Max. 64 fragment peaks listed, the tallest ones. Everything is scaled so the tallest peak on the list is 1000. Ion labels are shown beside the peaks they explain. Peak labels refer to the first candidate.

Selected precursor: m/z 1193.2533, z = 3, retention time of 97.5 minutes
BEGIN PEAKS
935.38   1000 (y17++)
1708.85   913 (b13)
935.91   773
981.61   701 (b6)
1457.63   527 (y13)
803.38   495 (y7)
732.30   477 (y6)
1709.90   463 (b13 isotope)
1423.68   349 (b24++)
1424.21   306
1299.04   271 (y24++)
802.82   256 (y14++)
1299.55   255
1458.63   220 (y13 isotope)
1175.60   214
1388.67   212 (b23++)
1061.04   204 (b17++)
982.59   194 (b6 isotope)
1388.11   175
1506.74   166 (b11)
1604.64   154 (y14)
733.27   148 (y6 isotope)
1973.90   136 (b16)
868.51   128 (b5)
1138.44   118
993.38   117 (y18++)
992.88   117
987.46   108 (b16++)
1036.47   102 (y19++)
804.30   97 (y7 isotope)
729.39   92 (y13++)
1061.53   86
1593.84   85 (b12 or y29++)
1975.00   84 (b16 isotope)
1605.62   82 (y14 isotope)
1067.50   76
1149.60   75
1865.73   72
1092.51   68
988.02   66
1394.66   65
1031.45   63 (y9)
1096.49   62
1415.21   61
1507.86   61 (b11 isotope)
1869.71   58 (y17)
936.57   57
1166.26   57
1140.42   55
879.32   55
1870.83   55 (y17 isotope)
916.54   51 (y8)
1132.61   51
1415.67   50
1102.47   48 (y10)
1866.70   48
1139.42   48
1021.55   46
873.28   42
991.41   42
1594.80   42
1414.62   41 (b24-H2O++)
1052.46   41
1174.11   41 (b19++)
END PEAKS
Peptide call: [TMTpro]-SLLSYLPSNNLSDPPAFPEEADLAPTDEDR [fairly confident, 90%]
Modifications: a TMTpro tag on the N-terminus | Elemental formula: C151[13C]7H242N36[15N]2O56 | Precursor error: -1.4 ppm | Explained intensity: 72% | Neutral mass: 3576.738 Da | Stretches of unproven order: S1-Y5, P7-L11, P14-A16, P18-E19, P25-R30

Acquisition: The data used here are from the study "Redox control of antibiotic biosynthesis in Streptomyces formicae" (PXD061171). The biological source of the sample is Streptomyces formicae. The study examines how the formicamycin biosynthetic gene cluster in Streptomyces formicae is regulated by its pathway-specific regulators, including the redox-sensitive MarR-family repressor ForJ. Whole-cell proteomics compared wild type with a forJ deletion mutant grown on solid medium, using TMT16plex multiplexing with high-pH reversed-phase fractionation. Sample conditions: material: whole-cell biomass; medium: SFM agar; time: 5 days growth. Proteolytic enzyme: trypsin. Fragmentation by CID; spectra measured on Orbitrap Eclipse. Expect fragment mass errors of up to 0.5 m/z.